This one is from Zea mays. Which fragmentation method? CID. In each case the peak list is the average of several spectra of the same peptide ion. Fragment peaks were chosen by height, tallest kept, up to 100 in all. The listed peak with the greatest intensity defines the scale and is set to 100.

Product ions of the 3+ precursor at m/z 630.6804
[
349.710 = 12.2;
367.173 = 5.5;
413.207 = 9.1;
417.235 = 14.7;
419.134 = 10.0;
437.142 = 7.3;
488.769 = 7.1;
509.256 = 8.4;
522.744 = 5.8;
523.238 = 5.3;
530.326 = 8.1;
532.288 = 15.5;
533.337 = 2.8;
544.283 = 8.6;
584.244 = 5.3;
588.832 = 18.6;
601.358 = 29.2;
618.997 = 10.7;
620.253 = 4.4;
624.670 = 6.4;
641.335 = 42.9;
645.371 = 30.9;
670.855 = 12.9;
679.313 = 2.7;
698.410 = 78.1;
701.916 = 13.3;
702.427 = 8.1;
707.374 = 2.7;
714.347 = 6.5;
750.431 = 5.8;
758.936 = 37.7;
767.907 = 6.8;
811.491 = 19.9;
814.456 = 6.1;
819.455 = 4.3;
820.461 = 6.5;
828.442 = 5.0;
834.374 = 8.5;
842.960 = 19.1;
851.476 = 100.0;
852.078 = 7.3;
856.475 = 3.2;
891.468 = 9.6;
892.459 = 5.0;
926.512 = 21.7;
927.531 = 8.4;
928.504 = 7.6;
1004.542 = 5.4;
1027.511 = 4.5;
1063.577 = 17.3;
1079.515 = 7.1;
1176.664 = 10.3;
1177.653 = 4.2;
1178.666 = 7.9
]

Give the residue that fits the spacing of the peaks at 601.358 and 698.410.
Spacing 97.052 -> proline (P), residue mass 97.053.

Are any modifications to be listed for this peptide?
Nope.

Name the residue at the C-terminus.
Arginine, written R.

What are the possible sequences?
GMGQNLIIHDLPAILER
Confidence in the match: confident

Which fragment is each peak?
y6²⁺ at 349.710 | int. GQNL at 413.207 | y3 at 417.235 | y4 at 530.326 | y9²⁺ at 532.288 | b6-NH3 at 584.244 | y10²⁺ at 588.832 | y5 at 601.358 | precursor-H2O³⁺ at 624.670 | y11²⁺ at 645.371 | y6 at 698.410 | y12²⁺ at 701.916 | y12²⁺ 13C at 702.427 | b7 at 714.347 | y13-NH3²⁺ at 750.431 | y13²⁺ at 758.936 | y7 at 811.491 | y14-NH3²⁺ at 814.456 | y15-NH3²⁺ at 842.960 | y15²⁺ at 851.476 | y8 at 926.512 | y8 13C at 927.531 | y9 at 1063.577 | b10 at 1079.515 | y10 at 1176.664 | y10 13C at 1177.653